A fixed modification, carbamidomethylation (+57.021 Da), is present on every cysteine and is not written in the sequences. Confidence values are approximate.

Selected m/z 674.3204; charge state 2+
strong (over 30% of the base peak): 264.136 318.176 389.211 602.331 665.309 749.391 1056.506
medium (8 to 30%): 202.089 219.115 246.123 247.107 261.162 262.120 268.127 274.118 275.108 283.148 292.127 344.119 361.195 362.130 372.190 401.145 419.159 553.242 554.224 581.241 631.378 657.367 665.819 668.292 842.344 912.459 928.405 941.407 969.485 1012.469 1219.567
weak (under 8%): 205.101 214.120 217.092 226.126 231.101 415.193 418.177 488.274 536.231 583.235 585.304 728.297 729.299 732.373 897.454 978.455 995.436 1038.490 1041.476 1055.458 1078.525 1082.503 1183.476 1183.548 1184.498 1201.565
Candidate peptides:
  QYSGYFNVAGNK: very strong
Elemental formula: C61H86N16O19
Calculated monoisotopic mass: 1346.6255 Da
Mass error: +0.5 ppm
Matched intensity: 63%
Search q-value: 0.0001
From protein: Carboxypeptidase (ctsa, A0A060WYC3)
Residues: 38-49
Precursor neutral mass: 1346.626 Da
Fragment annotation:
264.14	a2
274.12	b2-H2O
292.13	b2
318.18	y3
362.13	b3-NH3
372.19	y4-NH3
389.21	y4
418.18	b4-H2O
419.16	b4-NH3
488.27	y5
581.24	b5-H2O
585.30	y6-NH3
602.33	y6
665.31	p-H2O^2
665.82	p-NH3^2
728.30	b6-H2O
729.30	b6-NH3
732.37	y7-NH3
749.39	y7
842.34	b7-H2O
912.46	y8
941.41	b8-H2O
969.49	y9
1012.47	b9-H2O
1038.49	y10-H2O
1056.51	y10
1184.50	b11-NH3
1201.57	y11-H2O
1219.57	y11

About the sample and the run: This one is from Oncorhynchus mykiss. The sample: material: posterior intestinal mucosa; treatment: Yersinia ruckeri biotype 1 (CSF007-82) bath exposure; time: 3 days post exposure; extract: FASP tryptic digest. The protein sample was treated with trypsin for digestion. The mass spectrometer was TripleTOF 5600.